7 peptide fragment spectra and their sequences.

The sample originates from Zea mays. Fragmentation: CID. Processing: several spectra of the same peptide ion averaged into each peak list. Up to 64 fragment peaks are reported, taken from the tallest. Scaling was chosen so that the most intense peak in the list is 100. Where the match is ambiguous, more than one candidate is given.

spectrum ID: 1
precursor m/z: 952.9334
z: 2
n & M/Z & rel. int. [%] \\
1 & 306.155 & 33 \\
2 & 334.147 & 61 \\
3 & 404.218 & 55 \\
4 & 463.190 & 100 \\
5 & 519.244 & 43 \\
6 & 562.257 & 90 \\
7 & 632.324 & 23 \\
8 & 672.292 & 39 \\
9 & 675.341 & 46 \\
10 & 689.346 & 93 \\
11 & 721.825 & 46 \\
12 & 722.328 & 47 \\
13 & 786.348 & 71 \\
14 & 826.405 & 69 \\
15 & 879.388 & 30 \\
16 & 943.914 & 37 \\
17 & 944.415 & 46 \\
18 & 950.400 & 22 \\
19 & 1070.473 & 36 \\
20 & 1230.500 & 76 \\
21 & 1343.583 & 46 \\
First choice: FWEVIC[Carbamidomethyl]DEHGIDATGR - 99%
Backbone bonds with an ion: 12 of 15
Marked peaks: 404.218 -> y(4)+, 519.244 -> y(5)+, 632.324 -> y(6)+, 689.346 -> y(7)+, 826.405 -> y(8)+, 1070.473 -> y(10)+, 1230.500 -> y(11)+, 1343.583 -> y(12)+, 672.292 -> y(12)++, 721.825 -> y(13)++, 786.348 -> y(14)++, 879.388 -> y(15)++, 334.147 -> b(2)+, 463.190 -> b(3)+, 562.257 -> b(4)+, 675.341 -> b(5)+, 950.400 -> b(7)+, 306.155 -> a(2)+, 943.914 -> precursor-H2O++, 944.415 -> precursor-NH3++, 722.328 -> y(13)++ 13C

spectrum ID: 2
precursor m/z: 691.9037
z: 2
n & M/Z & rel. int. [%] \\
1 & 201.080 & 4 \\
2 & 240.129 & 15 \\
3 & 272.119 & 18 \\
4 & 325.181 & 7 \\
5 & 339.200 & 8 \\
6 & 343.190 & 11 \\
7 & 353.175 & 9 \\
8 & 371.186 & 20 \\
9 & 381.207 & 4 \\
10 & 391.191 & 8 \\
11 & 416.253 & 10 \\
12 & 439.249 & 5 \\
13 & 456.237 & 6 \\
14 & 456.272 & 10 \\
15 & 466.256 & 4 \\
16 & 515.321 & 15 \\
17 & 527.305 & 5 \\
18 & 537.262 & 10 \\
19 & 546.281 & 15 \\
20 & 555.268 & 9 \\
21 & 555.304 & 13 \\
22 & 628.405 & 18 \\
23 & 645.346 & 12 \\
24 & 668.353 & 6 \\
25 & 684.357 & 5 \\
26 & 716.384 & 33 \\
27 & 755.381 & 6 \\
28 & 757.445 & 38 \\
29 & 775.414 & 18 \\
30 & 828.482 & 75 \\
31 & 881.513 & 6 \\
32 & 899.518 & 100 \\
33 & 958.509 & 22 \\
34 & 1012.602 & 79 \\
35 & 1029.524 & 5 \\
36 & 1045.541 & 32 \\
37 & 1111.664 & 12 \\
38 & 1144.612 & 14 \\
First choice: EAAVLAAELVQLR - 99%
Backbone bonds with an ion: 9 of 12
Marked peaks: 416.253 -> y(3)+, 515.321 -> y(4)+, 628.405 -> y(5)+, 757.445 -> y(6)+, 828.482 -> y(7)+, 899.518 -> y(8)+, 1012.602 -> y(9)+, 1111.664 -> y(10)+, 201.080 -> b(2)+, 272.119 -> b(3)+, 371.186 -> b(4)+, 555.304 -> b(6)+, 755.381 -> b(8)+, 881.513 -> y(8)-H2O+, 353.175 -> b(4)-H2O+, 466.256 -> b(5)-H2O+, 343.190 -> a(4)+, 527.305 -> a(6)+

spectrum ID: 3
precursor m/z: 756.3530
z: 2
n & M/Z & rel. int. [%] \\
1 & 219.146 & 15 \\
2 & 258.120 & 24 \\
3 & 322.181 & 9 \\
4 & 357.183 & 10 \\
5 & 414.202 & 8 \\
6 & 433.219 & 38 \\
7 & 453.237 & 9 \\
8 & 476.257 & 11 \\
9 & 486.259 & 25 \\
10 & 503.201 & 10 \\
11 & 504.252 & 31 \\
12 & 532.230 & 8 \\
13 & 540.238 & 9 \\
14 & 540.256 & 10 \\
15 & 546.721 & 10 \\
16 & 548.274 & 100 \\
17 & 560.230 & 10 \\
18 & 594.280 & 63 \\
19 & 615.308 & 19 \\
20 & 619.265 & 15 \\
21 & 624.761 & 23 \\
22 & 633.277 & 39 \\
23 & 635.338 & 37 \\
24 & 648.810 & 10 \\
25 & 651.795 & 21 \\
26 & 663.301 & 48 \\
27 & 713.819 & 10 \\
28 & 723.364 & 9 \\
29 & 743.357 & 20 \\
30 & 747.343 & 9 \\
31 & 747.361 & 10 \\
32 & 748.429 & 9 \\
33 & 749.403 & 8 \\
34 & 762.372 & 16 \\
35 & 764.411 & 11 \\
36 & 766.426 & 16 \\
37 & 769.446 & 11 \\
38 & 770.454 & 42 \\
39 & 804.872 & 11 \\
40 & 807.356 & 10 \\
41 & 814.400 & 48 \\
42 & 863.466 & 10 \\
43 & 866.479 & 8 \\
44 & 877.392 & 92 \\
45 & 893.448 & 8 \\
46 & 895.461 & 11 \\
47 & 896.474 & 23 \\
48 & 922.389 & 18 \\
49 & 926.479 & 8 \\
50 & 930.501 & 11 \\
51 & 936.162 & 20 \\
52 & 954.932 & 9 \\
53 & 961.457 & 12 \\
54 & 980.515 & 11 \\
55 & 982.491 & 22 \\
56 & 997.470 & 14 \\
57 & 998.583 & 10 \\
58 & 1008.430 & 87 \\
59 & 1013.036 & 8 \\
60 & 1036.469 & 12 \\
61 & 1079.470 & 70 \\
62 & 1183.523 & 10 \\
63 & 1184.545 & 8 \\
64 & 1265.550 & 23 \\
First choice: FVWAMDVDPEFR - 99%
Backbone bonds with an ion: 8 of 11
Marked peaks: 322.181 -> y(2)+, 548.274 -> y(4)+, 663.301 -> y(5)+, 762.372 -> y(6)+, 877.392 -> y(7)+, 1008.430 -> y(8)+, 1079.470 -> y(9)+, 540.238 -> y(9)++, 1265.550 -> y(10)+, 633.277 -> y(10)++, 433.219 -> b(3)+, 504.252 -> b(4)+, 624.761 -> y(10)-NH3++, 219.146 -> a(2)+, 476.257 -> a(4)+, 747.343 -> precursor-H2O++, 258.120 -> int WA, 357.183 -> int VWA

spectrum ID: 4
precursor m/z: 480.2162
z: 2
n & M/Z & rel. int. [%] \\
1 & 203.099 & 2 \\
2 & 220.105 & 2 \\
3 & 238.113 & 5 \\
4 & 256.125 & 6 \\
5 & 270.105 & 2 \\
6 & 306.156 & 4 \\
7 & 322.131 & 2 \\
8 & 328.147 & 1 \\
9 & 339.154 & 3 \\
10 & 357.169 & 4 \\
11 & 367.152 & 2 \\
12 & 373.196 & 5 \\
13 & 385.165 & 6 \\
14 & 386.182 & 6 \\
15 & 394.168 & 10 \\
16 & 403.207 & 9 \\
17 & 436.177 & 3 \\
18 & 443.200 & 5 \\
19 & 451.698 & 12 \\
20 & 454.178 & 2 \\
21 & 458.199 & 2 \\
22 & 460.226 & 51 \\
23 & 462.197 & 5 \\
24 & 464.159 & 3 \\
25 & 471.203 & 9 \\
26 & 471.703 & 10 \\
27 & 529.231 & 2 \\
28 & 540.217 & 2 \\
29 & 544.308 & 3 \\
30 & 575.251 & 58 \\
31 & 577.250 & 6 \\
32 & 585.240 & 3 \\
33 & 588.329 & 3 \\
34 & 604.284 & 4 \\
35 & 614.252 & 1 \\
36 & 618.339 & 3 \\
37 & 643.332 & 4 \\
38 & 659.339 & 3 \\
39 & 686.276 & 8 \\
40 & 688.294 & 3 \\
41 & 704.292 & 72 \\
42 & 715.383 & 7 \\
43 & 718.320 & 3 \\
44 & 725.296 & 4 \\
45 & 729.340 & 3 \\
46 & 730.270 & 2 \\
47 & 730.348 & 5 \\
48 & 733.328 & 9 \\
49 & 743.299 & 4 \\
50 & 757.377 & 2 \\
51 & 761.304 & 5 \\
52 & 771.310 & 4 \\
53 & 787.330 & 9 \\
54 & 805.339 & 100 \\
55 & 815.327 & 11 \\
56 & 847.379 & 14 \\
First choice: GPTEDGPMR - 99%
Backbone bonds with an ion: 7 of 8
Marked peaks: 306.156 -> y(2)+, 403.207 -> y(3)+, 460.226 -> y(4)+, 575.251 -> y(5)+, 704.292 -> y(6)+, 805.339 -> y(7)+, 451.698 -> y(8)++, 256.125 -> b(3)+, 385.165 -> b(4)+, 386.182 -> y(3)-NH3+, 443.200 -> y(4)-NH3+, 686.276 -> y(6)-H2O+, 787.330 -> y(7)-H2O+, 394.168 -> y(7)-H2O++, 238.113 -> b(3)-H2O+, 367.152 -> b(4)-H2O+, 357.169 -> a(4)+, 471.203 -> precursor-H2O++, 270.105 -> int DGP, 328.147 -> int PTE, 471.703 -> precursor-H2O++ 13C

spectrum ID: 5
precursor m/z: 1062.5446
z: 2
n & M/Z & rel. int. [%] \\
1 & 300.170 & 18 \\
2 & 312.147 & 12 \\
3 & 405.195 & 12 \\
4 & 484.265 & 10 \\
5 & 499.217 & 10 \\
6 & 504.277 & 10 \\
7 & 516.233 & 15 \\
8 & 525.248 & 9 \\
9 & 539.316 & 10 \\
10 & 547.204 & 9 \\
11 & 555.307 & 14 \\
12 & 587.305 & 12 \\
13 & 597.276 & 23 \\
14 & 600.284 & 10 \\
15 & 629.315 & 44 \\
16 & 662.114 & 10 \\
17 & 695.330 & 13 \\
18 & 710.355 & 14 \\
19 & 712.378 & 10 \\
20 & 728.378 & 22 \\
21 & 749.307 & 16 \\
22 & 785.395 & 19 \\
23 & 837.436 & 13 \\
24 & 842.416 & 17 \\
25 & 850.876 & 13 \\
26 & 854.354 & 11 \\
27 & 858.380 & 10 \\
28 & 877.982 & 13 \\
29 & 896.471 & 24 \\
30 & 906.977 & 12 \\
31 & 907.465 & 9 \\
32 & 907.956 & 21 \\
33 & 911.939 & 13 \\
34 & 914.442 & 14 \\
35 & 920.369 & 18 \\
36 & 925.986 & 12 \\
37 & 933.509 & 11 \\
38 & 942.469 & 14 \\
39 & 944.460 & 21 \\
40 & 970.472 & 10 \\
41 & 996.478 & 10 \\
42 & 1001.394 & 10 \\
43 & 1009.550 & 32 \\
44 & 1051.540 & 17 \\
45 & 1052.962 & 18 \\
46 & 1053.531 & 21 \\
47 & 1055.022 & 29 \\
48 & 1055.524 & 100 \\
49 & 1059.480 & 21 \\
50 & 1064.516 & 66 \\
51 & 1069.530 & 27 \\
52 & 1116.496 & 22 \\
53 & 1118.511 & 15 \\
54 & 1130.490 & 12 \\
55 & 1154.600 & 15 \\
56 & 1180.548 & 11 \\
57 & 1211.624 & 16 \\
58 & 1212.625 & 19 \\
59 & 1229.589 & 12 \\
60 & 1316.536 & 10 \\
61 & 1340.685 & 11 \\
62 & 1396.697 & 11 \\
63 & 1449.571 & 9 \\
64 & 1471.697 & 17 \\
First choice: EELGSVLGGAGVPVTEPDLER - 90%
Backbone bonds with an ion: 9 of 20
Marked peaks: 629.315 -> y(5)+, 1055.524 -> y(9)+, 1154.600 -> y(10)+, 1211.624 -> y(11)+, 1396.697 -> y(14)+, 933.509 -> y(19)++, 516.233 -> b(5)+, 728.378 -> b(7)+, 785.395 -> b(8)+, 842.416 -> b(9)+, 970.472 -> b(11)+, 1069.530 -> b(12)+, 597.276 -> b(6)-H2O+, 710.355 -> b(7)-H2O+, 1051.540 -> b(12)-H2O+, 942.469 -> a(11)+, 1053.531 -> precursor-H2O++, 1212.625 -> y(11)+ 13C

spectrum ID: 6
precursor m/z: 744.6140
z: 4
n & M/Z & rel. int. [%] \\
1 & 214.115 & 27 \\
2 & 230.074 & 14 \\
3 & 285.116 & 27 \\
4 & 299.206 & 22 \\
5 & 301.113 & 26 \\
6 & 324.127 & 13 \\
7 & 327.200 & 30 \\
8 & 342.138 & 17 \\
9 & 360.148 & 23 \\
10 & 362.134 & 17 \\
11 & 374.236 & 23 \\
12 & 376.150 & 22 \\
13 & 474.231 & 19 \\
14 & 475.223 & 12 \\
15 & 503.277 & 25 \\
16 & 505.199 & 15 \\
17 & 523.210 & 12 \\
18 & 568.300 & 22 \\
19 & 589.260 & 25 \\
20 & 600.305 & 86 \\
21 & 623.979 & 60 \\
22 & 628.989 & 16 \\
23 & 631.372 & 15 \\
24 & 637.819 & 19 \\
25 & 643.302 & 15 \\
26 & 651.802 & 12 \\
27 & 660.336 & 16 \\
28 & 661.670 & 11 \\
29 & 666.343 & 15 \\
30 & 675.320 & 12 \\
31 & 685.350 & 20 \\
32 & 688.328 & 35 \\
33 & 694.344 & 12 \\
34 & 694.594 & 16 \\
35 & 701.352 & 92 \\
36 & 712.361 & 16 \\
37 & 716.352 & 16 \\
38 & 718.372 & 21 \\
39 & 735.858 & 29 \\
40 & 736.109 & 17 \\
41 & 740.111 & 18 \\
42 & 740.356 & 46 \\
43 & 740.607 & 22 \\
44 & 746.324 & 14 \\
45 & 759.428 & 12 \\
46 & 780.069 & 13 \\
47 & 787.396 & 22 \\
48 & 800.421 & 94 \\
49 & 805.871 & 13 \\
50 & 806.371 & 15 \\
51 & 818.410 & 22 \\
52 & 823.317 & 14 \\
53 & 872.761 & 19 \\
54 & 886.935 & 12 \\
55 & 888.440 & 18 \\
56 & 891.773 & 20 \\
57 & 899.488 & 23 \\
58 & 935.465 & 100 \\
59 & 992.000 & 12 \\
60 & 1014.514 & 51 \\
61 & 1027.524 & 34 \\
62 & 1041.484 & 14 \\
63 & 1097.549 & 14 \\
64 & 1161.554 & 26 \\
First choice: GGSTGYDNAVALPAGGRGDEEELQKENIK - 99%
Backbone bonds with an ion: 15 of 28
Marked peaks: 374.236 -> y(3)+, 503.277 -> y(4)+, 631.372 -> y(5)+, 759.428 -> y(6)+, 716.352 -> y(12)++, 886.935 -> y(16)++, 935.465 -> y(17)++, 623.979 -> y(17)+++, 992.000 -> y(18)++, 661.670 -> y(18)+++, 1027.524 -> y(19)++, 685.350 -> y(19)+++, 718.372 -> y(20)+++, 780.069 -> y(22)+++, 818.410 -> y(23)+++, 872.761 -> y(24)+++, 891.773 -> y(25)+++, 694.344 -> y(26)++++, 360.148 -> b(5)+, 523.210 -> b(6)+, 823.317 -> b(9)+, 285.116 -> b(4)-H2O+, 342.138 -> b(5)-H2O+, 505.199 -> b(6)-H2O+, 740.111 -> precursor-H2O++++, 740.356 -> precursor-NH3++++, 301.113 -> int DNA, 694.594 -> y(26)++++ 13C, 740.607 -> precursor-NH3++++ 13C

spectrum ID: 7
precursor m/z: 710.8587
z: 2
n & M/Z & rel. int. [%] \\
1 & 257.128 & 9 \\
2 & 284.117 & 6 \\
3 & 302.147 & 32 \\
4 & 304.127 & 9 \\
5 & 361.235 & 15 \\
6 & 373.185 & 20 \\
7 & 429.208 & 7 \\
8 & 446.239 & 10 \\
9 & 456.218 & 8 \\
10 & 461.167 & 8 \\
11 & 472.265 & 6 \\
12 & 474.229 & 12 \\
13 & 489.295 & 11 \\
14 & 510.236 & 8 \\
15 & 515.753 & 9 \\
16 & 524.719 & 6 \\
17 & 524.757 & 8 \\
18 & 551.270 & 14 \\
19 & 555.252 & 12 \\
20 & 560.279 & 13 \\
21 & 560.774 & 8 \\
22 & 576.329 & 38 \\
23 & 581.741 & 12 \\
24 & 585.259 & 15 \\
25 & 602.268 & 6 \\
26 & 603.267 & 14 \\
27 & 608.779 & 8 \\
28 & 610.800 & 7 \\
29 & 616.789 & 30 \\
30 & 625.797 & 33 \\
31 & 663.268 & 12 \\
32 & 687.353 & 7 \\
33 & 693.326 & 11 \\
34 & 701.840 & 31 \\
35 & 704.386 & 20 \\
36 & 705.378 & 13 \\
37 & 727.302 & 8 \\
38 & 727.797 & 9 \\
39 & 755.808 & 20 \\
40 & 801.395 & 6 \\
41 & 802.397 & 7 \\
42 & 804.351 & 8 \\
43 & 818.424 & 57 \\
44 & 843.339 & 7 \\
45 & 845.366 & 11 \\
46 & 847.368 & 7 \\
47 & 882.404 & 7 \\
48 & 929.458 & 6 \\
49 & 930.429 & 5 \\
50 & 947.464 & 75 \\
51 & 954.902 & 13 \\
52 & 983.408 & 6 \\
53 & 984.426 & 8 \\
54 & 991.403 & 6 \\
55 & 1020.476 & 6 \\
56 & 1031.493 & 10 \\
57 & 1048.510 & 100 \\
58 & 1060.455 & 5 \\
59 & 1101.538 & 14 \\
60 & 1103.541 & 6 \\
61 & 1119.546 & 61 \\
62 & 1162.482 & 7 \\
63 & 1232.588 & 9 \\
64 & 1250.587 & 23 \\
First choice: GIMATENQSQTIK - 99%
Backbone bonds with an ion: 9 of 12
Marked peaks: 361.235 -> y(3)+, 489.295 -> y(4)+, 576.329 -> y(5)+, 704.386 -> y(6)+, 818.424 -> y(7)+, 947.464 -> y(8)+, 1048.510 -> y(9)+, 524.757 -> y(9)++, 1119.546 -> y(10)+, 560.279 -> y(10)++, 1250.587 -> y(11)+, 625.797 -> y(11)++, 302.147 -> b(3)+, 373.185 -> b(4)+, 474.229 -> b(5)+, 603.267 -> b(6)+, 845.366 -> b(8)+, 1060.455 -> b(10)+, 472.265 -> y(4)-NH3+, 687.353 -> y(6)-NH3+, 801.395 -> y(7)-NH3+, 929.458 -> y(8)-H2O+, 930.429 -> y(8)-NH3+, 1031.493 -> y(9)-NH3+, 515.753 -> y(9)-H2O++, 1101.538 -> y(10)-H2O+, 551.270 -> y(10)-H2O++, 1232.588 -> y(11)-H2O+, 616.789 -> y(11)-H2O++, 456.218 -> b(5)-H2O+, 585.259 -> b(6)-H2O+, 446.239 -> a(5)+, 701.840 -> precursor-H2O++, 304.127 -> int MAT, 560.774 -> y(10)++ 13C, 705.378 -> y(6)+ 13C